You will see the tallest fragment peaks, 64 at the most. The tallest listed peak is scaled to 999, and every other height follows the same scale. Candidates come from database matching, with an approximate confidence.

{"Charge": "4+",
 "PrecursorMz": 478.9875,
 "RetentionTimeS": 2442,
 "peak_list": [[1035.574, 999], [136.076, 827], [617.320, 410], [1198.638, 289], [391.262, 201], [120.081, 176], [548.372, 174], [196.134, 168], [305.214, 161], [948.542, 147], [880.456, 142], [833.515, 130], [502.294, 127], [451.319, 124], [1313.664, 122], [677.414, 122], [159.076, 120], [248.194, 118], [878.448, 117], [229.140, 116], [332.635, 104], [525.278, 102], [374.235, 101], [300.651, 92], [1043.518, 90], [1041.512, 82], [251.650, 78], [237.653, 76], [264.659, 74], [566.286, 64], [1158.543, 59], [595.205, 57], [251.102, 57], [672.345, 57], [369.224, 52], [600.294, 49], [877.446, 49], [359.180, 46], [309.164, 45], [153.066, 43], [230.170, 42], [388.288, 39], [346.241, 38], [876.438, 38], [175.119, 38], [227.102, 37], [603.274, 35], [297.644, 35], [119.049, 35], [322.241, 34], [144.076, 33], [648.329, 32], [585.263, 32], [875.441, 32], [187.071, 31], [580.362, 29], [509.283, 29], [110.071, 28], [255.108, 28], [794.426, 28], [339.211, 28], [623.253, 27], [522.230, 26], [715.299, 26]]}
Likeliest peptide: [+304.2071]-S[+79.9663]QDYSDRPEK[+304.2071]
How sure: 99%
Chemical formula: C66[13C]14H128N17[15N]4O30P
Share of listed intensity explained: 54%
Bonds covered: 8 of 9
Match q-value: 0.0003
Protein match: Regulating synaptic membrane exocytosis protein 1 (Rims1, Q9JIR4)
Residues: 346-355
Precursor neutral mass: 1911.921 Da
Stretches of unproven order: S1-Q2
Assignments: immonium Y 136.08; int(PE) 227.10; int(YS) 251.10; cleaved tag 305.21; y3++ 339.21; y1 451.32; b2-H3PO4 502.29; y6-H2O++ 509.28; int(YSDR) 522.23; y2 580.36; b3-H3PO4 617.32; y8-H2O++ 648.33; y3 677.41; b3 715.30; y4 833.52; y5 948.54; y6 1035.57; y7 1198.64; y8 1313.66

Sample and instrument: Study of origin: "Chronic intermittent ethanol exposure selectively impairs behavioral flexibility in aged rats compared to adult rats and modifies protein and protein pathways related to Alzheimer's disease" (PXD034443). The sample was obtained from Rattus norvegicus. Recorded for this sample: material: hippocampus; time: young adult (8 weeks old at start); extract: phosphopeptide enrichment; tmt mix: ethanol gavage and water gavage rats; fraction: 3. Proteins were proteolysed with trypsin. Spectra from Q Exactive HF.